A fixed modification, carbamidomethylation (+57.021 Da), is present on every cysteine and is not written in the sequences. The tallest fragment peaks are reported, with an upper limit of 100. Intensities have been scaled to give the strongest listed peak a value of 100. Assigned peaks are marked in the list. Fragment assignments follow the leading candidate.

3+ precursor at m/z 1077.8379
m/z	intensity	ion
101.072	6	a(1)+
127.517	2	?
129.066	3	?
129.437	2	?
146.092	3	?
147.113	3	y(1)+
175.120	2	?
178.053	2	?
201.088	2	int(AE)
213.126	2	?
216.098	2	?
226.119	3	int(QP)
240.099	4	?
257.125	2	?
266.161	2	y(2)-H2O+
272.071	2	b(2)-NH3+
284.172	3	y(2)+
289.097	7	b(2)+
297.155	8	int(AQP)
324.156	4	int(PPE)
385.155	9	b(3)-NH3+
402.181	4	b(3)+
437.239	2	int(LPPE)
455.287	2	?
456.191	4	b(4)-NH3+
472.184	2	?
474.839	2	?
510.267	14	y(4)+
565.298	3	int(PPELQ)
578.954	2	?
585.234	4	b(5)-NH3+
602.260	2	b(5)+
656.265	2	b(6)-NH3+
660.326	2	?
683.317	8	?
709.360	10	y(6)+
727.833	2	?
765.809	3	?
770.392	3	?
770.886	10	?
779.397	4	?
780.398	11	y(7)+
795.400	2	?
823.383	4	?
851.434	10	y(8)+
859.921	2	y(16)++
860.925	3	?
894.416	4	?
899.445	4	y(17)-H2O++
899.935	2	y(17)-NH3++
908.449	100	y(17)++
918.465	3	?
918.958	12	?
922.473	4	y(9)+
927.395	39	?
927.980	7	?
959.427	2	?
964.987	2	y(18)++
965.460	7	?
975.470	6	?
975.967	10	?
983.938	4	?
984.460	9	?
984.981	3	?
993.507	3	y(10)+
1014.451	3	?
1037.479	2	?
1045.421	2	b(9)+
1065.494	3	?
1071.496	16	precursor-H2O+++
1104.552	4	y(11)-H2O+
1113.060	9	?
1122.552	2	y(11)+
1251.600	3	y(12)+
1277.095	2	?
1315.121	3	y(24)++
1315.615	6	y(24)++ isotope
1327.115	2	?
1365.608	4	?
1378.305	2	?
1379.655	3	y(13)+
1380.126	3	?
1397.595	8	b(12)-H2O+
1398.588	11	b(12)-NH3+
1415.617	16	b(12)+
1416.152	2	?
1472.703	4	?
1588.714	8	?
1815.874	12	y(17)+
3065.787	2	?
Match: QCLAEAEQDEQLPPELQEEAAAAAQPEHK picked at isotope +1
Match confidence: good, 90%
Elemental formula: C135H212N38O52S
Bond coverage: 18 of 28
Species: Homo sapiens
Measured neutral mass: 3230.492 Da (M+1 peak)
Residues the ladder does not order: Q1-C2, A4-E5, A6-D9, E10-Q11, P14-L16, A24-Q25, P26-E27

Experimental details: Sample species: Homo sapiens. Recorded for this sample: strain: U2OS; material: cells; method: Q Exactive HF; fraction: F3. The sample was digested using trypsin. The peptide ions were fragmented by HCD.